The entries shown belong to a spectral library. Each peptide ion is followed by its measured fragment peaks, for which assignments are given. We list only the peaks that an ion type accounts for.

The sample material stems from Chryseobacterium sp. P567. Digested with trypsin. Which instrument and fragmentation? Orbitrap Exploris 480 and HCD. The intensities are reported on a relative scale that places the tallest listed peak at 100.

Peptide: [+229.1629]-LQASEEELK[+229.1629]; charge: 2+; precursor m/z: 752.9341
230.17; 100 [intact tag]
315.26; 32 [a1]
343.25; 50 [b1]
376.28; 33 [y1]
471.31; 10 [b2]
489.36; 4 [y2]
514.35; 1 [a3]
542.35; 4 [b3]
618.40; 2 [y3]
629.38; 1 [b4]
730.43; 3 [a5]
743.93; 19 [parent-H2O^2]
747.44; 2 [y4]
758.42; 2 [b5]
876.49; 2 [y5]
887.47; 2 [b6]
963.52; 4 [y6]
1016.50; 5 [b7]
1034.55; 4 [y7]
1101.60; 3 [a8]
1129.59; 11 [b8]
1144.60; 4 [y8-H2O]
1162.61; 37 [y8]
ID confidence: high